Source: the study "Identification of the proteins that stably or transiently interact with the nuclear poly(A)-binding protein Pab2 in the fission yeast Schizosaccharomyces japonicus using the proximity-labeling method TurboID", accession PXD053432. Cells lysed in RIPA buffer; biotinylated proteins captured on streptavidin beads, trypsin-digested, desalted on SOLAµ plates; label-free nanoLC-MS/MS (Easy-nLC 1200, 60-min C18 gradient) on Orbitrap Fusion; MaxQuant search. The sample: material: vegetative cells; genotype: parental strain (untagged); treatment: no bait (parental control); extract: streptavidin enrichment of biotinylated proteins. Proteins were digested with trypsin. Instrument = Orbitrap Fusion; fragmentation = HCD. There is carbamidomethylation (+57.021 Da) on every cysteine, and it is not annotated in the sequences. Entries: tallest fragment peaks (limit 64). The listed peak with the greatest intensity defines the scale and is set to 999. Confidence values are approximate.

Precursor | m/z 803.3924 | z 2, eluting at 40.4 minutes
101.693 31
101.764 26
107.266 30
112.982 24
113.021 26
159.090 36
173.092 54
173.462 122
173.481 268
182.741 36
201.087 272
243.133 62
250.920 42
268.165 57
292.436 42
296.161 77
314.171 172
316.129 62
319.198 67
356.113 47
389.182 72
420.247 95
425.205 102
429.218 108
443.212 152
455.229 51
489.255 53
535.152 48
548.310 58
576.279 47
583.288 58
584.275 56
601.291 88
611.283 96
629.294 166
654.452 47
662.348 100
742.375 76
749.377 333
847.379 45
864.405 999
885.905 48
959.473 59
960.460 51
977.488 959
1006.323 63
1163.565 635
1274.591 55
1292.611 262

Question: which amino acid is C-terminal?
Lysine, i.e. K.

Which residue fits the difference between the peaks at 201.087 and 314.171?
Observed 113.084, residue mass 113.084, matched to leucine or isoleucine (L/I).

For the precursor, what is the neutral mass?
It is 1604.770 Da, since (m/z − 1.00728) × 2 gives that value.

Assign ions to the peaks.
{"immonium W": 159.090, "a2": 173.092, "b2": 201.087, "int IE": 243.133, "b3-H2O": 296.161, "b3": 314.171, "int EW": 316.129, "y3": 319.198, "y4": 420.247, "b4-H2O": 425.205, "b4": 443.212, "y9^2+": 489.255, "y5": 548.310, "b5-H2O": 611.283, "b5": 629.294, "y6": 662.348, "b6": 742.375, "y7": 749.377, "y8-NH3": 847.379, "y8": 864.405, "y9-H2O": 959.473, "y9-NH3": 960.460, "y9": 977.488, "y10": 1163.565, "y11-H2O": 1274.591, "y11": 1292.611}

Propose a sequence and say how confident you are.
EAIEWLDSNQTATK
Posterior probability: 0.99

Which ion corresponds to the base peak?
m/z 864.405, ion y8, the last 8 residues (DSNQTATK), charge 1+.

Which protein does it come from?
Heat shock protein S (SJAG_01186, B6JZZ7), residues 574 to 587.

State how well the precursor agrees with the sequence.
By calculation the m/z is 803.3914, which means an error of +1.3 ppm.